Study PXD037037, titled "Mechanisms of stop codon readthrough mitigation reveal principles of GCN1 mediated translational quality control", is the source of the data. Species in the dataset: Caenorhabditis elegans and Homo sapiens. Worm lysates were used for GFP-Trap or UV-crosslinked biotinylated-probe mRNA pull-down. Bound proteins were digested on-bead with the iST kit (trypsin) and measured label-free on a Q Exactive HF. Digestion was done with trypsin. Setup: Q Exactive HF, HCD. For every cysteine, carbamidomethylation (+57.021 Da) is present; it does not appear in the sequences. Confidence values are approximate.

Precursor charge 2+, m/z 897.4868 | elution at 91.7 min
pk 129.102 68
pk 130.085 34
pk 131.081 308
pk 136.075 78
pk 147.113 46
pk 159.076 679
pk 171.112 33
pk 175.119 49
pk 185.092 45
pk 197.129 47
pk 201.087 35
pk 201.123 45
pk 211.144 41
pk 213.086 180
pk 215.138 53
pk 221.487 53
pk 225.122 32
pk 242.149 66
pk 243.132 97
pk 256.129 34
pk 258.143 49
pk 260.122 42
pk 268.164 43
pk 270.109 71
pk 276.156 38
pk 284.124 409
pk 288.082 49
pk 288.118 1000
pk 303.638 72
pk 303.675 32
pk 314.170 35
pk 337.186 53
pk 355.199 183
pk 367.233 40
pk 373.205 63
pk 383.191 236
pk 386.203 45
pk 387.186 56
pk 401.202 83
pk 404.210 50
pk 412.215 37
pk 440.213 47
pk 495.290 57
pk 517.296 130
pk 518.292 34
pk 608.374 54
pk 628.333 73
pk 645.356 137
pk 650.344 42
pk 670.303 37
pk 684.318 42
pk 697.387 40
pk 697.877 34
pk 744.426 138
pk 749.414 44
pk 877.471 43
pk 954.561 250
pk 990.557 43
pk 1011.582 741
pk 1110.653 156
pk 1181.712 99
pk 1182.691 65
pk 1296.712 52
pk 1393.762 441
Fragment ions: 129.102 (y1-H2O), 130.085 (y1-NH3), 131.081 (a2), 147.113 (y1), 159.076 (b2), 171.112 (AV internal), 185.092 (PD-CO internal), 201.087 (AE internal), 211.144 (LP internal), 213.086 (PD internal), 215.138 (EL-CO internal), 225.122 (EL-H2O internal), 242.149 (QL internal), 243.132 (EL internal), 258.143 (y2-H2O), 260.122 (a3), 268.164 (GPI internal), 270.109 (b3-H2O), 276.156 (y2), 284.124 (PDA internal), 288.118 (b3), 314.170 (AEL internal), 367.233 (VGPI internal), 373.205 (a4), 383.191 (b4-H2O), 386.203 (y3-H2O), 387.186 (y3-NH3), 401.202 (b4), 404.210 (y3), 440.213 (PDAVG internal), 517.296 (y4), 628.333 (y5-NH3), 645.356 (y5), 684.318 (b7), 697.387 (y13(2+)), 744.426 (y6), 954.561 (y8), 1011.582 (y9), 1110.653 (y10), 1296.712 (y12), 1393.762 (y13)
Peptide candidates:
1) SAELPDAVGPIVQLQEK (99%)
Elemental formula: C79H132N20O27
Calculated mass: 1792.9571 Da